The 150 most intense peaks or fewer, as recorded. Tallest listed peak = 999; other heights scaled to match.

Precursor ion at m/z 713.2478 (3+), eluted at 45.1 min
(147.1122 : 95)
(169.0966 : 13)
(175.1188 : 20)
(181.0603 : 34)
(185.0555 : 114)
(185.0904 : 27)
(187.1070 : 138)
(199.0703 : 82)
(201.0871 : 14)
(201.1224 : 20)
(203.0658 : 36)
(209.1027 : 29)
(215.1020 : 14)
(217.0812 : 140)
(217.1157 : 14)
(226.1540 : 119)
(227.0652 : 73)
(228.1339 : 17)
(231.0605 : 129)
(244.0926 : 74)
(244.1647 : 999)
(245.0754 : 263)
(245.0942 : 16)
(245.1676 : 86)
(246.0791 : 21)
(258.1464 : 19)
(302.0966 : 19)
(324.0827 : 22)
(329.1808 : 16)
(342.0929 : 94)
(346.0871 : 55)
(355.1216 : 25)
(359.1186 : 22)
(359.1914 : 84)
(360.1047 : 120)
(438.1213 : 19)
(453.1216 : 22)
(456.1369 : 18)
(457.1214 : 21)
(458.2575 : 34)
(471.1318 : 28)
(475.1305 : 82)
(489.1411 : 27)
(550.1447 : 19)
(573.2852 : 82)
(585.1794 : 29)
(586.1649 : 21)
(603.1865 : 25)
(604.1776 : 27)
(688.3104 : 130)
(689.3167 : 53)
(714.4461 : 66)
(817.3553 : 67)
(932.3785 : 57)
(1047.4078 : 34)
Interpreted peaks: 147.1122 (y1) | 187.1070 (internal DV-CO) | 203.0658 (internal DD-CO) | 215.1020 (internal DV) | 217.0812 (internal DE-CO) | 226.1540 (y2-H2O) | 227.0652 (internal DE-H2O) | 231.0605 (internal DD) | 244.0926 (b3) | 244.1647 (y2) | 245.0754 (internal DE) | 245.0942 (b3 iso1) | 245.1676 (y2 iso1) | 246.0791 (internal DE iso1) | 302.0966 (internal ADD) | 342.0929 (internal DDE-H2O) | 346.0871 (internal DDD) | 359.1186 (b4) | 359.1914 (y3) | 360.1047 (internal DDE) | 456.1369 (b5-H2O) | 458.2575 (y4) | 475.1305 (internal DDDE) | 489.1411 (internal DEDE) | 573.2852 (y5) | 585.1794 (b6-H2O) | 603.1865 (b6) | 688.3104 (y6) | 689.3167 (y6 iso1) | 817.3553 (y7) | 932.3785 (y8) | 1047.4078 (y9)
Call: GADDDEDEDEDDEDDVDPK
Posterior probability: 99%
Modified residues: none
Calculated mass: 2136.7251 Da
Mass error: -1.6 ppm
Share of listed intensity explained: 82%
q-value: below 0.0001
Organism: Danio rerio
Stretches of unproven order: G1-D3, D5-E6, D7-E10

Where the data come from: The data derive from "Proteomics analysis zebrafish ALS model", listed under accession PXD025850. Biological source: Danio rerio. Larvae lysed, TCA/acetone precipitation, urea, DTT reduction, iodoacetamide alkylation, trypsin digestion, C18 ZipTip cleanup; Easy-nLC II nanoLC on C18 column coupled to Q Exactive, data-dependent top17, 140 min gradient. Sample conditions: material: whole larvae; time: 6 days post fertilization. Proteolysis was carried out with trypsin. Acquisition instrument: Q Exactive.